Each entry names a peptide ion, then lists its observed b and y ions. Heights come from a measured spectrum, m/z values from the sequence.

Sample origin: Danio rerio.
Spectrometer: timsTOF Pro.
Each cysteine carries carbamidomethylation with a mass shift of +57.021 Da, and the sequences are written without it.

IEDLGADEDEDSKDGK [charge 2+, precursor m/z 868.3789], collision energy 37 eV
m/z=243.13; rel_int=10; assignment=b2
m/z=319.16; rel_int=11; assignment=y3
m/z=358.16; rel_int=100; assignment=b3
m/z=447.26; rel_int=77; assignment=y4
m/z=471.24; rel_int=54; assignment=b4
m/z=528.27; rel_int=21; assignment=b5
m/z=534.29; rel_int=55; assignment=y5
m/z=599.30; rel_int=47; assignment=b6
m/z=649.32; rel_int=15; assignment=y6
m/z=714.33; rel_int=19; assignment=b7
m/z=778.36; rel_int=71; assignment=y7
m/z=843.37; rel_int=10; assignment=b8
m/z=893.38; rel_int=51; assignment=y8
m/z=958.40; rel_int=30; assignment=b9
m/z=1022.43; rel_int=71; assignment=y9
m/z=1137.45; rel_int=14; assignment=y10
m/z=1208.49; rel_int=16; assignment=y11
m/z=1265.51; rel_int=11; assignment=y12

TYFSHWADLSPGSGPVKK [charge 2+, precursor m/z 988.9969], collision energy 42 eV
m/z=265.12; rel_int=43; assignment=b2
m/z=412.19; rel_int=88; assignment=b3
m/z=499.22; rel_int=56; assignment=b4
m/z=636.28; rel_int=100; assignment=b5
m/z=769.46; rel_int=54; assignment=y8
m/z=822.36; rel_int=78; assignment=b6
m/z=856.49; rel_int=67; assignment=y9
m/z=893.39; rel_int=69; assignment=b7
m/z=969.57; rel_int=11; assignment=y10
m/z=1008.42; rel_int=65; assignment=b8
m/z=1084.60; rel_int=23; assignment=y11
m/z=1121.51; rel_int=11; assignment=b9
m/z=1155.64; rel_int=48; assignment=y12
m/z=1208.54; rel_int=12; assignment=b10
m/z=1341.72; rel_int=58; assignment=y13
m/z=1506.66; rel_int=11; assignment=b14
m/z=1565.81; rel_int=11; assignment=y15

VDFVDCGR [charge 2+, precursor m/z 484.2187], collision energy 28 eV
m/z=362.17; rel_int=62; assignment=b3
m/z=392.17; rel_int=18; assignment=y3
m/z=507.20; rel_int=100; assignment=y4
m/z=606.27; rel_int=75; assignment=y5
m/z=753.33; rel_int=38; assignment=y6
m/z=868.36; rel_int=52; assignment=y7

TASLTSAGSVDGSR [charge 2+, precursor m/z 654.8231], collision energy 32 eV
m/z=260.12; rel_int=89; assignment=b3
m/z=319.17; rel_int=70; assignment=y3
m/z=373.21; rel_int=20; assignment=b4
m/z=434.20; rel_int=55; assignment=y4
m/z=474.26; rel_int=26; assignment=b5
m/z=533.27; rel_int=67; assignment=y5
m/z=620.30; rel_int=70; assignment=y6
m/z=632.33; rel_int=66; assignment=b7
m/z=677.32; rel_int=86; assignment=y7
m/z=689.35; rel_int=13; assignment=b8
m/z=748.36; rel_int=71; assignment=y8
m/z=835.39; rel_int=100; assignment=y9
m/z=936.44; rel_int=36; assignment=y10
m/z=1049.52; rel_int=33; assignment=y11
m/z=1136.55; rel_int=30; assignment=y12

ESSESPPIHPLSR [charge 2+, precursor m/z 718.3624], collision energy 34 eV
m/z=262.15; rel_int=31; assignment=y2
m/z=304.11; rel_int=39; assignment=b3
m/z=375.24; rel_int=18; assignment=y3
m/z=433.16; rel_int=35; assignment=b4
m/z=472.29; rel_int=100; assignment=y4
m/z=520.19; rel_int=26; assignment=b5
m/z=609.35; rel_int=67; assignment=y5
m/z=617.24; rel_int=10; assignment=b6
m/z=722.43; rel_int=20; assignment=y6
m/z=819.48; rel_int=24; assignment=y7
m/z=827.38; rel_int=11; assignment=b8
m/z=916.54; rel_int=56; assignment=y8
m/z=964.44; rel_int=52; assignment=b9
m/z=1003.57; rel_int=9; assignment=y9

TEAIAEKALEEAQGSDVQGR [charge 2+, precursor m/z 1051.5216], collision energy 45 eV
m/z=302.13; rel_int=91; assignment=b3
m/z=360.20; rel_int=52; assignment=y3
m/z=415.22; rel_int=47; assignment=b4
m/z=459.27; rel_int=74; assignment=y4
m/z=486.26; rel_int=17; assignment=b5
m/z=574.29; rel_int=15; assignment=y5
m/z=615.30; rel_int=14; assignment=b6
m/z=661.33; rel_int=62; assignment=y6
m/z=718.35; rel_int=83; assignment=y7
m/z=743.39; rel_int=30; assignment=b7
m/z=814.43; rel_int=17; assignment=b8
m/z=846.41; rel_int=36; assignment=y8
m/z=917.44; rel_int=30; assignment=y9
m/z=927.51; rel_int=17; assignment=b9
m/z=1046.49; rel_int=27; assignment=y10
m/z=1056.56; rel_int=100; assignment=b10
m/z=1175.53; rel_int=29; assignment=y11
m/z=1185.60; rel_int=77; assignment=b11
m/z=1256.64; rel_int=33; assignment=b12
m/z=1288.61; rel_int=74; assignment=y12

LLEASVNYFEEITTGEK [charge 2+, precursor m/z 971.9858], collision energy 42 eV
m/z=227.18; rel_int=49; assignment=b2
m/z=333.18; rel_int=55; assignment=y3
m/z=356.22; rel_int=99; assignment=b3
m/z=427.26; rel_int=27; assignment=b4
m/z=434.22; rel_int=85; assignment=y4
m/z=514.29; rel_int=89; assignment=b5
m/z=535.27; rel_int=66; assignment=y5
m/z=613.36; rel_int=60; assignment=b6
m/z=648.36; rel_int=12; assignment=y6
m/z=727.40; rel_int=14; assignment=b7
m/z=777.40; rel_int=26; assignment=y7
m/z=890.46; rel_int=16; assignment=b8
m/z=906.44; rel_int=100; assignment=y8
m/z=1037.53; rel_int=56; assignment=b9
m/z=1053.51; rel_int=50; assignment=y9
m/z=1166.57; rel_int=11; assignment=b10
m/z=1216.57; rel_int=11; assignment=y10
m/z=1295.62; rel_int=30; assignment=b11
m/z=1330.62; rel_int=59; assignment=y11
m/z=1408.70; rel_int=11; assignment=b12
m/z=1429.68; rel_int=40; assignment=y12
m/z=1516.72; rel_int=19; assignment=y13

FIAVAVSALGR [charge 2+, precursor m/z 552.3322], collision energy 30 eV
m/z=261.16; rel_int=17; assignment=b2
m/z=332.20; rel_int=100; assignment=b3
m/z=416.26; rel_int=19; assignment=y4
m/z=431.27; rel_int=28; assignment=b4
m/z=502.30; rel_int=17; assignment=b5
m/z=503.29; rel_int=57; assignment=y5
m/z=602.36; rel_int=62; assignment=y6
m/z=673.40; rel_int=62; assignment=y7
m/z=772.47; rel_int=59; assignment=y8
m/z=843.50; rel_int=28; assignment=y9

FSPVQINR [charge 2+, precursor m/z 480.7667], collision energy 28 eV
m/z=289.16; rel_int=43; assignment=y2
m/z=402.25; rel_int=14; assignment=y3
m/z=431.23; rel_int=24; assignment=b4
m/z=530.30; rel_int=30; assignment=y4
m/z=559.29; rel_int=14; assignment=b5
m/z=629.37; rel_int=55; assignment=y5
m/z=726.43; rel_int=100; assignment=y6
m/z=786.41; rel_int=12; assignment=b7
m/z=813.46; rel_int=15; assignment=y7

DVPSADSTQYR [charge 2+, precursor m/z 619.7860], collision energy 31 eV
m/z=312.16; rel_int=24; assignment=b3
m/z=338.18; rel_int=91; assignment=y2
m/z=399.19; rel_int=38; assignment=b4
m/z=466.24; rel_int=10; assignment=y3
m/z=470.22; rel_int=100; assignment=b5
m/z=567.29; rel_int=22; assignment=y4
m/z=585.25; rel_int=20; assignment=b6
m/z=654.32; rel_int=42; assignment=y5
m/z=769.35; rel_int=26; assignment=y6
m/z=840.38; rel_int=40; assignment=y7
m/z=901.39; rel_int=36; assignment=b9
m/z=927.42; rel_int=10; assignment=y8
m/z=1024.47; rel_int=84; assignment=y9

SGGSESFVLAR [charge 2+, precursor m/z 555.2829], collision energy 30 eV
m/z=246.16; rel_int=27; assignment=y2
m/z=289.11; rel_int=49; assignment=b4
m/z=359.24; rel_int=100; assignment=y3
m/z=418.16; rel_int=55; assignment=b5
m/z=458.31; rel_int=55; assignment=y4
m/z=505.19; rel_int=51; assignment=b6
m/z=605.38; rel_int=75; assignment=y5
m/z=692.41; rel_int=61; assignment=y6
m/z=821.45; rel_int=30; assignment=y7
m/z=1022.53; rel_int=22; assignment=y10